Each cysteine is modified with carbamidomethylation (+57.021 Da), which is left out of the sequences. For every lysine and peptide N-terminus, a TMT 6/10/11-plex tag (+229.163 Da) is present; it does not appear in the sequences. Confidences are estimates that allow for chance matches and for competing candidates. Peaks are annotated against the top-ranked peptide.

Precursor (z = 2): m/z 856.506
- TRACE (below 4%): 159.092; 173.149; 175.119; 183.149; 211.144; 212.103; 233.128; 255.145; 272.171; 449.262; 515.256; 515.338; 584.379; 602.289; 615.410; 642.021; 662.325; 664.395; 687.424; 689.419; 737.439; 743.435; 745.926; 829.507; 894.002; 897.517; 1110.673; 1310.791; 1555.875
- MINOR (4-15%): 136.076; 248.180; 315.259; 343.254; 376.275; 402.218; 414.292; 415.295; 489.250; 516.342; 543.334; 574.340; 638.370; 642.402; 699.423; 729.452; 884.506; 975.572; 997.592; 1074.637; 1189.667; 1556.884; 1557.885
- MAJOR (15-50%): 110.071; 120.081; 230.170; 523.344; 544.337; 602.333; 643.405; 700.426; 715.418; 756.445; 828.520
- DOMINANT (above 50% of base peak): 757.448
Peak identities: 376.275 = y1 | 523.344 = y2 | 638.370 = y3 | 737.439 = y4 | 884.506 = y5 | 997.592 = y6 | 1110.673 = y7 | 1310.791 = y9 | 402.218 = b2 | 489.250 = b3 | 602.333 = b4 | 715.418 = b5 | 975.572 = b7 | 1074.637 = b8 | 1189.667 = b9 | 574.340 = a4 | 687.424 = a5 | 120.081 = imm(F) | 230.170 = whole tag
Best match: GDSLIIFVDFK (prob. 0.99)
Mods: only the fixed ones | Calculated mass: 1710.9962 Da | Explained intensity: 32% | Bond coverage: 9 of 10 | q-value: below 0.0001 | Protein match: Meprin A subunit alpha (Mep1a, P28825) | Residues: 585-595 | Neutral mass: 1710.997 Da | Order not shown by the fragments: G1-D2

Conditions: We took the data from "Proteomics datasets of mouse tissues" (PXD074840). The specimen is from Mus musculus. Digestion enzyme: trypsin. Acquisition details: instrument Orbitrap Exploris 240, fragmentation HCD.